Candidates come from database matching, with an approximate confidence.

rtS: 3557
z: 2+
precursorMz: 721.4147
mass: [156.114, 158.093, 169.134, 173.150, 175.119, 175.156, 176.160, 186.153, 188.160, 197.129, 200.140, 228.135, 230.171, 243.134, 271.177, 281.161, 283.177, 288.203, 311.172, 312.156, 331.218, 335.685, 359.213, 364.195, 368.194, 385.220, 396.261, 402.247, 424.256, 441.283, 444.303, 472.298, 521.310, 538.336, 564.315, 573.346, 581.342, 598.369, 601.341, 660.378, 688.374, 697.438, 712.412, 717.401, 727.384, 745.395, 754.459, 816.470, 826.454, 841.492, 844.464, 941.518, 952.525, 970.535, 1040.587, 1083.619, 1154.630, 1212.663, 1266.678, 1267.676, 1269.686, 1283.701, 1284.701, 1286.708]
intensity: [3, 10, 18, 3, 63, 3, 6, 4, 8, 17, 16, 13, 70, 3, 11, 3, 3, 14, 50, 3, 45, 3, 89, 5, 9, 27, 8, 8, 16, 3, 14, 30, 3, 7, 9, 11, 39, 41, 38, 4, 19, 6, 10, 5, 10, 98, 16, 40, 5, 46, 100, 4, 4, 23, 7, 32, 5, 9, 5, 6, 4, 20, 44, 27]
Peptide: (tmt)-ELESGVPVNLR [very strong, 99%]
Matched intensity: 84%; Cleavages seen: 10 of 10; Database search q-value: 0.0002; Source protein: Thioredoxin-like protein TXL (Txl, Q7KMR7); Position in protein: 222-232; Species: Drosophila melanogaster; Neutral mass: 1440.815 Da; Residues the ladder does not order: none
Peak assignments:
158.093 → y1-NH3
169.134 → internal-VP-CO
175.119 → y1
197.129 → internal-VP
200.140 → internal-NL-CO
228.135 → internal-NL
230.171 → tag ion
243.134 → internal-LE
271.177 → y2-NH3
288.203 → y2
311.172 → internal-PVN
331.218 → a1
359.213 → b1
385.220 → y3-NH3
402.247 → y3
424.256 → internal-PVNL
444.303 → a2
472.298 → b2
573.346 → a3
581.342 → y5-NH3
598.369 → y5
601.341 → b3
660.378 → a4
688.374 → b4
697.438 → y6
712.412 → p-H2O^2
717.401 → a5
727.384 → b5-H2O
745.395 → b5
754.459 → y7
816.470 → a6
826.454 → b6-H2O
841.492 → y8
844.464 → b6
941.518 → b7
952.525 → y9-H2O
970.535 → y9
1040.587 → b8
1083.619 → y10
1154.630 → b9

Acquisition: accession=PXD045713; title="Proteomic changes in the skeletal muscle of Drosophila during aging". The sample under study is from Drosophila melanogaster. Experimental condition: run type: fraction series; strain: w1118; material: thorax (skeletal muscle), male; mixed conditions: age 1 week and 8 weeks; fraction: 8. The digestion used trypsin. Instrument: Orbitrap Fusion (fragmentation by HCD).